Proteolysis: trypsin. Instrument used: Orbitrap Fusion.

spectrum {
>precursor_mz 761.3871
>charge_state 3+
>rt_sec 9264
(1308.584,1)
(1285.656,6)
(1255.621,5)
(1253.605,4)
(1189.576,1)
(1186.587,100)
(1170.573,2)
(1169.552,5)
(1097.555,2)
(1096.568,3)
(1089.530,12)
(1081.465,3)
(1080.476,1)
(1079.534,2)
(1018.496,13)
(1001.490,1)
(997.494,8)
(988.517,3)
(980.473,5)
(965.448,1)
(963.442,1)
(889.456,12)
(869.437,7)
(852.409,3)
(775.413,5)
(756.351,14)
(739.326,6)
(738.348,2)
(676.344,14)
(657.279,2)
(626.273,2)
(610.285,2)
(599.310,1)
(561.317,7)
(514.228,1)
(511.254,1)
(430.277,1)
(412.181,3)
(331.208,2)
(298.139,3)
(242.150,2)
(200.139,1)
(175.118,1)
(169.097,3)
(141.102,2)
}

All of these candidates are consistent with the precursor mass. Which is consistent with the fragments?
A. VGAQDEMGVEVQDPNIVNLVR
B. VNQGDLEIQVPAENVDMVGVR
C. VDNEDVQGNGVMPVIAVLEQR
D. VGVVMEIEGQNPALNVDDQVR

Pick B, VNQGDLEIQVPAENVDMVGVR. Count of matched b and y ions: 1 for A, 16 for B, 1 for C and 2 for D.

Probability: 99%
Fragment matches: int(PA-CO) (141.102) | int(PA) (169.097) | y1 (175.118) | int(IQ) (242.150) | int(PAE) (298.139) | y3 (331.208) | int(PAEN) (412.181) | y4 (430.277) | int(PAENV) (511.254) | b5 (514.228) | y5 (561.317) | b6-NH3 (610.285) | int(PAENVD) (626.273) | y6 (676.344) | b7-H2O (738.348) | b7-NH3 (739.326) | b7 (756.351) | y7 (775.413) | b8-NH3 (852.409) | b8 (869.437) | y8 (889.456) | b9-NH3 (980.473) | b9 (997.494) | y9 (1018.496) | b10-NH3 (1079.534) | y10 (1089.530) | b10 (1096.568) | y11-NH3 (1169.552) | y11 (1186.587) | y12 (1285.656)